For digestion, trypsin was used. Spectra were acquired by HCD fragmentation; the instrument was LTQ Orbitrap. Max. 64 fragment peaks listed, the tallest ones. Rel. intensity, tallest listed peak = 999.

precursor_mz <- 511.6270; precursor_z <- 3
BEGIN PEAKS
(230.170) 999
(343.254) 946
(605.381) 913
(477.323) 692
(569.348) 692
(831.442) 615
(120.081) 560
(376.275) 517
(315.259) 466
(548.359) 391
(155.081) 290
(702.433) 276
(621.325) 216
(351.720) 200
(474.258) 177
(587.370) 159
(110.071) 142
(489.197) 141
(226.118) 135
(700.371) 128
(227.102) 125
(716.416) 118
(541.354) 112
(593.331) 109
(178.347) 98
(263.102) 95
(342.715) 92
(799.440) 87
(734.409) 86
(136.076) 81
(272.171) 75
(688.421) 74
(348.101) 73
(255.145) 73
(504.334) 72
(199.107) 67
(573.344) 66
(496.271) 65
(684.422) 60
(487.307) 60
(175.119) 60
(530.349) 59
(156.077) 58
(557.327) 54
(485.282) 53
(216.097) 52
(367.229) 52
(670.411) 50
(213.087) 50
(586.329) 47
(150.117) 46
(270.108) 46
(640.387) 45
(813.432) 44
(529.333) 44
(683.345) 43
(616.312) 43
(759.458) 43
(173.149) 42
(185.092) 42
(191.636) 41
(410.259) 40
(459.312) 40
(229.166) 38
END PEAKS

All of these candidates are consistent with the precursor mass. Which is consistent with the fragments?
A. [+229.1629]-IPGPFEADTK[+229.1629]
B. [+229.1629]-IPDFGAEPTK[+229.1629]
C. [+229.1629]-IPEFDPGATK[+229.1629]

Option C.

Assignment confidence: 99%
Fragment annotation:
120.081 immonium F
155.081 internal PG
185.092 internal DP-CO
199.107 internal PE-CO
213.087 internal DP
226.118 internal PGA
227.102 internal PE
230.170 cleaved tag
263.102 internal FD
270.108 internal DPG
315.259 a1
342.715 y5-H2O(2+)
343.254 b1
351.720 y5(2+)
376.275 y1
459.312 y2-H2O
474.258 y7-NH3(2+)
477.323 y2
489.197 internal PEFD
530.349 y3-H2O
541.354 a3
548.359 y3
569.348 b3
587.370 y4-H2O
605.381 y4
684.422 y5-H2O
688.421 a4
702.433 y5
716.416 b4
813.432 b5-H2O
831.442 b5